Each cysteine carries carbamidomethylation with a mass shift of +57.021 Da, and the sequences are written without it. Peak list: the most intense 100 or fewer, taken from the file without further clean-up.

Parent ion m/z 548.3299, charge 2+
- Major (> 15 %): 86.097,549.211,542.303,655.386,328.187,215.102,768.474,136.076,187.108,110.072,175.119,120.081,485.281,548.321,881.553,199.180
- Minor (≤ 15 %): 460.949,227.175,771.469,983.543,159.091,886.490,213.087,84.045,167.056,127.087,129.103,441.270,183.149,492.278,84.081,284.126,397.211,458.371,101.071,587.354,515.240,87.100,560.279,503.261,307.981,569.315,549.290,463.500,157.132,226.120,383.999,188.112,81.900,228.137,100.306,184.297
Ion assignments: 175.119 -> y1; 485.281 -> y5; 542.303 -> y6; 655.386 -> y7; 768.474 -> y8; 881.553 -> y9; 215.102 -> b2; 328.187 -> b3; 441.270 -> b4; 187.108 -> a2; 199.180 -> int LL-CO; 227.175 -> int LL; 86.097 -> L/I immonium; 87.100 -> L/I immonium iso1; 188.112 -> a2 iso1
First choice: DVLLLGPGGVR, probability 0.99
PTMs: none | Theoretical neutral mass: 1094.6448 Da | Mass error: +0.4 ppm | Matched intensity: 57% | Backbone bonds with an ion: 6 of 10 | Taxon: Pseudomonas aeruginosa | Observed mass: 1094.645 Da

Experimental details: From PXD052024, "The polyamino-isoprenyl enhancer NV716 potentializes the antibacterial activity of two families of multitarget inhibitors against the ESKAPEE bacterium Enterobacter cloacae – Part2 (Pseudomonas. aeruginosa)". The analysed material came from Pseudomonas aeruginosa BWHPSA046. Lysate (1 mg/mL) incubated with CyC32yne 200 µM or DMSO overnight; click reaction with desthiobiotin-PEG3-azide; acetone precipitation; streptavidin enrichment; in-gel trypsin digestion; nanoLC-MS/MS on Q Exactive Plus (HCD). Conditions of this sample: strain: PAO1; material: total cell lysate; extract: streptavidin enrichment of desthiobiotin-clicked proteins. Proteins were digested with trypsin. Instrument used: Q Exactive Plus. These are deconvoluted peaks, so an ion of higher charge, the precursor included, can appear at its 1+ m/z.